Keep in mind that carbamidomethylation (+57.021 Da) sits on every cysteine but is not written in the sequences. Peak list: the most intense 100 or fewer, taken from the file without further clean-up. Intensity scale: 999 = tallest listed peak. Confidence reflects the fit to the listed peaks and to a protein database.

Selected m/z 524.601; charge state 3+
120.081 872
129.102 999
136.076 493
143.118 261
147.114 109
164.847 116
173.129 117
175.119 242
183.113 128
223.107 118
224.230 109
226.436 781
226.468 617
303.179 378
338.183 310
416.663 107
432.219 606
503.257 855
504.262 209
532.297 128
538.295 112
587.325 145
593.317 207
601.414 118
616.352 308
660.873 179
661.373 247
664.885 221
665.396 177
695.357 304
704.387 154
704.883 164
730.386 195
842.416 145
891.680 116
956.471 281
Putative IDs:
- SLHPPYFNLAEGAR (confidence 99%)
Elemental formula: C72H106N20O20 | Intensity explained: 52% | Bond coverage: 9 of 13 | Protein's organism: Homo sapiens
What each peak is: immonium F at 120.081 | immonium Y at 136.076 | a(2) at 173.129 | y(1) at 175.119 | b(2)-H2O at 183.113 | y(3) at 303.179 | b(3) at 338.183 | y(4) at 432.219 | y(5) at 503.257 | y(5) M+1 at 504.262 | b(5) at 532.297 | y(6) at 616.352 | b(6) at 695.357 | y(7) at 730.386 | b(7) at 842.416 | b(8) at 956.471

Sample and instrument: The sample analysed here came from Homo sapiens. Sample conditions: material: decellularized placental extracellular matrix. Protease used: trypsin. The peptides were measured on Orbitrap Exploris 480.